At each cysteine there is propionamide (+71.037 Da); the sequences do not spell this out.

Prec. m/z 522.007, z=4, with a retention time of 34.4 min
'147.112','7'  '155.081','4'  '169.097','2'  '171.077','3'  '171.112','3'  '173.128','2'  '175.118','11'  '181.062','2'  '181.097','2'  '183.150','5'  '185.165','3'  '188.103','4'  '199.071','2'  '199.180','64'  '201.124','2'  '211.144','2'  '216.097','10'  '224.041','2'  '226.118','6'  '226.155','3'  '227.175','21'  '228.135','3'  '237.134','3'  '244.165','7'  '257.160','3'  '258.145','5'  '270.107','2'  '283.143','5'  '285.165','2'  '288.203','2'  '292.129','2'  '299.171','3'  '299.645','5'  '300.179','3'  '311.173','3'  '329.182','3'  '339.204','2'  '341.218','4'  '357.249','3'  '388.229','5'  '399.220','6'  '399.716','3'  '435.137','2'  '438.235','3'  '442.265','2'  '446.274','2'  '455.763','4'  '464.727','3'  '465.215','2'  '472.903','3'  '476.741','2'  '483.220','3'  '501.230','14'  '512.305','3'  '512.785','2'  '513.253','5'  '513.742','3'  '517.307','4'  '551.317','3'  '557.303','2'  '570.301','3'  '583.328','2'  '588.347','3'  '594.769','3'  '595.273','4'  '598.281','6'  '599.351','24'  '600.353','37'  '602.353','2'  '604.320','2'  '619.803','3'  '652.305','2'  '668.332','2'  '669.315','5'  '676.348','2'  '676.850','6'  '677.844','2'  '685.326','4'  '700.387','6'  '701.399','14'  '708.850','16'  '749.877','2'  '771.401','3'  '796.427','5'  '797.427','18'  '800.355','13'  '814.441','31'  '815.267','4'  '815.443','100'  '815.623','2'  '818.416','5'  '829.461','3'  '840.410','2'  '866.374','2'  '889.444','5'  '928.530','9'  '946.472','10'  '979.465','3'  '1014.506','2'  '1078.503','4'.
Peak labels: 147.112 is y1 +K, 438.235 is y3 +YQ, 551.317 is y4 +I, 1078.503 is y8, 708.850 is y11^2+ +PLQ, 472.903 is y11^3+, 171.112 is b2 +LG, 299.171 is b3 +Q, 501.230 is b5 +SD, 598.281 is b6 +P, 669.315 is b7 +A, 257.160 is y2-H2O, 258.145 is y2-NH3, 595.273 is y9-NH3^2+, 676.850 is y11-CH4SO^2+, 483.220 is b5-H2O
Top candidate: LGQSDPAPLQHQM(ox)DIYQK (probable, 90%)
Modified residues: oxidation on M13 | Elemental formula: C90H141N25O30S | Monoisotopic mass: 2083.9997 Da | Bond coverage: 9 of 17 | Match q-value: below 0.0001 | Precursor neutral mass: 2083.999 Da | Residues whose order the peaks leave open: L1-G2, S4-D5, P8-Q10, H11-D14, Y16-Q17
Looks chimeric with: IINTPEVVR (2+), giving 175.118 is y1, 227.175 is b2, 341.218 is b3, 442.265 is b4, 599.351 is y5, 814.441 is y7

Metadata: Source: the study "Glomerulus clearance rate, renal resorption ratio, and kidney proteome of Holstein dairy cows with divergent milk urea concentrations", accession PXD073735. Biological source: Bos taurus. Sample details: strain: German Holstein; material: kidney cortex and medulla; medium: total mixed ration, 15% crude protein. Digested with trypsin. The instrument used was Q Exactive HF.